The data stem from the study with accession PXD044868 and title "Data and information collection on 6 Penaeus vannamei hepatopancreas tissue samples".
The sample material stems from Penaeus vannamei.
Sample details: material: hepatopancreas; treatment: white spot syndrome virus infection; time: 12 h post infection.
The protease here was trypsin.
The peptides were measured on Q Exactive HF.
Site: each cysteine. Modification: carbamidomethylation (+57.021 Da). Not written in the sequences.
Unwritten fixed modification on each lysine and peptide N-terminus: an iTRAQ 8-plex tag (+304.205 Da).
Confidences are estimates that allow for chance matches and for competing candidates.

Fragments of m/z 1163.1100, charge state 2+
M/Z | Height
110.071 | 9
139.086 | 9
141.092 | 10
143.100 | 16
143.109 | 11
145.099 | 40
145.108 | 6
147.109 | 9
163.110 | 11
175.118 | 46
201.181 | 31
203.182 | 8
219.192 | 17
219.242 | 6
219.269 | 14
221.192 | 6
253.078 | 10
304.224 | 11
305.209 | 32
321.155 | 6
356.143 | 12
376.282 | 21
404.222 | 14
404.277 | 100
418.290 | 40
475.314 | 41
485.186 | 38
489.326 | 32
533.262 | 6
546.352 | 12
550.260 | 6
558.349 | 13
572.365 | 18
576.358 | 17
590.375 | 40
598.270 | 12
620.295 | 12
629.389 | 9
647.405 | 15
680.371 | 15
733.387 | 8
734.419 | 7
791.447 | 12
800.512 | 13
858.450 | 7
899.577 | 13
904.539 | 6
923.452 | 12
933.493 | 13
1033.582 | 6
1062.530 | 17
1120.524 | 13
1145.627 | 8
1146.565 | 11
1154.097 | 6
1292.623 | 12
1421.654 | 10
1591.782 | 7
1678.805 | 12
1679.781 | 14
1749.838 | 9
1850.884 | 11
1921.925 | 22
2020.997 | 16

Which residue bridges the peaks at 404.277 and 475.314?
The gap is 71.037, which matches alanine (A), residue mass 71.037.

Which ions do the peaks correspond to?
ion	m/z
y1 +R	175.118
y4 +SAA	404.222
y5 +E	533.262
y6 +S	620.295
y7 +L	733.387
y9 +SL	933.493
y10 +E	1062.530
y12 +TE	1292.623
y13 +E	1421.654
y15 +GI	1591.782
y16 +S	1678.805
y17 +A	1749.838
y18 +T	1850.884
y19 +A	1921.925
b1 +V	404.277
b2 +A	475.314
b3 +T	576.358
b4 +A	647.405
b5 +S	734.419
b6 +G	791.447
b7 +I	904.539
b8 +E	1033.582
b3-H2O	558.349
b4-H2O	629.389
a1	376.282
prec-H2O++	1154.097
intact tag	305.209

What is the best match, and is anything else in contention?
1) VATASGIETEESLLSESAAR	99%

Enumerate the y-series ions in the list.
y1, y4, y5, y6, y7, y9, y10, y12, y13, y15, y16, y17, y18 and y19.